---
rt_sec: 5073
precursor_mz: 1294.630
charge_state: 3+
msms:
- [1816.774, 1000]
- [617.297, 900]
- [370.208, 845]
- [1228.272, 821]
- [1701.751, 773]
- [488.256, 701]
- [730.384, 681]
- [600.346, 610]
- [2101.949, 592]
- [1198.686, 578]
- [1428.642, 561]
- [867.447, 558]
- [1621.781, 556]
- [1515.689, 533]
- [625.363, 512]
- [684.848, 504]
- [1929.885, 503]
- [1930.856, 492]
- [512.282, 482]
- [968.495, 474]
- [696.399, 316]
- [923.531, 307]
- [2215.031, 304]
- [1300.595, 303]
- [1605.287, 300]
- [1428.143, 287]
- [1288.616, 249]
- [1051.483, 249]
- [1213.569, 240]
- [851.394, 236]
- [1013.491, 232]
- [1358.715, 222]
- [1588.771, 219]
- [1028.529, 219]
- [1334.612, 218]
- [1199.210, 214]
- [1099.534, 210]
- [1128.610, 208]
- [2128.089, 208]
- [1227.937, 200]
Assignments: 370.208 [internal-PGSK], 488.256 [y4], 512.282 [internal-PGSKAA], 617.297 [y5], 730.384 [y6], 851.394 [y15^2], 867.447 [y7], 968.495 [y8], 1051.483 [y19^2], 1099.534 [y9], 1213.569 [y10], 1227.937 [y35^3], 1228.272 [y35^3 isotope], 1288.616 [precursor-H2O^3], 1300.595 [y11], 1428.143 [y26-NH3^2], 1428.642 [y26-NH3^2 isotope], 1515.689 [y13], 1701.751 [y15], 1816.774 [y16], 1929.885 [y17], 2101.949 [y19], 2215.031 [y20]
Leading candidate: VTPGSKAALANLC[+57.0215]IGDVITAIDGENTSNMTHLEAQNR [0.90]
PTMs: carbamidomethylation on C13; Theoretical neutral mass: 3880.9048 Da; Share of listed intensity explained: 66%; From protein: PDZ and LIM domain protein 1 (PDLIM1, O00151); Protein positions: 33-69; Organism: Homo sapiens; Precursor neutral mass: 3880.868 Da

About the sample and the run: The sample under study is from Homo sapiens. Recorded for this sample: clinical group: rheumatoid arthritis; material: CD14+ monocytes; method: LC-MS/MS Q Exactive. Proteins were subjected to digestion with trypsin. MS2 fragmentation method: HCD.